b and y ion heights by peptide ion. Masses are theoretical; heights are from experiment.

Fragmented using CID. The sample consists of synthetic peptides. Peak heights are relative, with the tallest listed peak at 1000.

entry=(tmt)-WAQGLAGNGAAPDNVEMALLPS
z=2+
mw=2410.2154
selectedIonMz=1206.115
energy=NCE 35
m/z,Int.,annotation
487.2866,23,b2
615.3452,47,b3
785.4507,93,b5
856.4879,116,b6
913.5093,23,b7
1027.5522,93,b8
1084.5737,23,b9
1155.6108,326,b10
1185.5820,140,y11
1226.6479,1000,b11
1256.6191,70,y12
1438.7277,23,b13
1651.8390,70,b15
1780.8816,23,b16
$$$$

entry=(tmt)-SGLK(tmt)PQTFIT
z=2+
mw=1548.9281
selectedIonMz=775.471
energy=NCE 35
m/z,Int.,annotation
317.2022,10,b1
374.2237,10,b2
487.3078,30,b3
532.3211,10,y7(2+)
535.3422,100,b6(2+)
585.8660,230,b7(2+)
659.4002,940,b8(2+)
706.3770,80,y6
715.9422,1000,b9(2+)
844.5657,190,b4
1063.6349,30,y7
1069.6770,10,b6
1233.7405,20,y9
$$$$

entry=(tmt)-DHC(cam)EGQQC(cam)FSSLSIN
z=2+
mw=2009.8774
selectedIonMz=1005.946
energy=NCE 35
m/z,Int.,annotation
345.1971,143,b1
482.2561,107,b2
533.2930,71,y5
542.7376,107,b7(2+)
622.7529,286,b8(2+)
642.2867,107,b3
696.2871,428,b9(2+)
739.8032,500,b10(2+)
767.3934,36,y7
771.3293,250,b4
783.3192,428,b11(2+)
828.3508,143,b5
833.8511,36,y14(2+)
839.8612,643,b12(2+)
883.3772,1000,b13(2+)
927.4241,107,y8
939.9193,357,b14(2+)
956.4094,464,b6
1055.4827,36,y9
1084.4679,500,b7
1240.5626,36,y11
1244.4985,143,b8
1391.5670,322,b9
1478.5990,143,b10
1529.6359,36,y13
1565.6311,36,b11
1666.6948,36,y14
1678.7151,36,b12
$$$$

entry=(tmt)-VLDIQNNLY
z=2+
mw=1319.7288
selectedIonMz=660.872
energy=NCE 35
m/z,Int.,annotation
295.1652,286,y2
442.3227,286,b2
523.2511,286,y4
557.3496,286,b3
651.3097,857,y5
670.4337,571,b4
798.4922,1000,b5
912.5352,286,b6
1026.5781,714,b7
$$$$

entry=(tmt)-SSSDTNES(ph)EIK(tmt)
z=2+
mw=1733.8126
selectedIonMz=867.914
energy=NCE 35
m/z,Int.,annotation
317.2022,50,b1
376.2757,550,y1
404.2343,50,b2
457.7253,20,y5(2+)
489.3598,240,y2
491.2663,60,b3
565.2706,30,y7(2+)
606.2932,1000,b4
618.4024,390,y3
622.7841,10,y8(2+)
666.3001,30,y9(2+)
707.3409,100,b5
709.8161,110,y10(2+)
785.4008,140,y4
821.3839,310,b6
914.4434,20,y5
950.4265,280,b7
1028.4863,50,y6
1117.4248,30,b8
1129.5339,460,y7
1244.5609,40,y8
1246.4674,50,b9
1331.5929,50,y9
1359.5514,220,b10
1418.6250,50,y10
$$$$

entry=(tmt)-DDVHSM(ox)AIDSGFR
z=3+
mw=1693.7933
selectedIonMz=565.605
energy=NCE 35
m/z,Int.,annotation
345.1971,20,b1
348.6794,80,b4(2+)
379.2088,10,y3
383.1981,30,y7(2+)
392.1954,100,b5(2+)
456.7158,70,y8(2+)
460.2241,1000,b2
465.7131,90,b6(2+)
466.2408,400,y4
500.2318,70,y9(2+)
501.2316,170,b7(2+)
557.7737,130,b8(2+)
559.2925,350,b3
568.7613,20,y10(2+)
581.2678,110,y5
615.2871,400,b9(2+)
618.2955,980,y11(2+)
658.8032,20,b10(2+)
675.8090,20,y12(2+)
687.3138,30,b11(2+)
694.3519,110,y6
696.3514,120,b4
760.8481,30,b12(2+)
765.3890,150,y7
783.3834,20,b5
912.4244,60,y8
999.4564,140,y9
1001.4559,10,b7
$$$$

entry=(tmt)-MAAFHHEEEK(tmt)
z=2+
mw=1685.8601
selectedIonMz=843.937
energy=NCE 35
m/z,Int.,annotation
361.2107,220,b1
376.2757,280,y1
432.2478,360,b2
450.7349,40,y5(2+)
462.7392,20,b6(2+)
503.2849,620,b3
505.3183,300,y2
519.2643,60,y6(2+)
527.2605,20,b7(2+)
591.7818,10,b8(2+)
592.7985,20,y7(2+)
628.3171,40,y8(2+)
634.3609,400,y3
650.3533,690,b4
656.3031,40,b9(2+)
663.8356,170,y9(2+)
763.4035,530,y4
787.4122,740,b5
900.4624,1000,y5
924.4711,300,b6
1037.5214,780,y6
1053.5138,290,b7
1182.5564,250,b8
1184.5897,360,y7
1255.6268,200,y8
1311.5989,240,b9
1326.6639,170,y9
$$$$

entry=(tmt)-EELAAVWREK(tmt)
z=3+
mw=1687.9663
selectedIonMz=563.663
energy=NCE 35
m/z,Int.,annotation
331.2133,122,y3(2+)
359.2128,163,b1
376.2757,469,y1
424.2530,82,y4(2+)
473.7872,61,y5(2+)
488.2554,347,b2
505.3183,735,y2
509.3058,102,y6(2+)
544.8243,184,y7(2+)
592.8349,367,b8(2+)
601.3395,979,b3
657.3562,306,b9(2+)
661.4194,20,y3
665.8876,1000,y9(2+)
672.3766,367,b4
743.4137,877,b5
842.4821,653,b6
847.4988,61,y4
946.5671,20,y5
1017.6043,41,y6
1028.5614,20,b7
1088.6414,20,y7
$$$$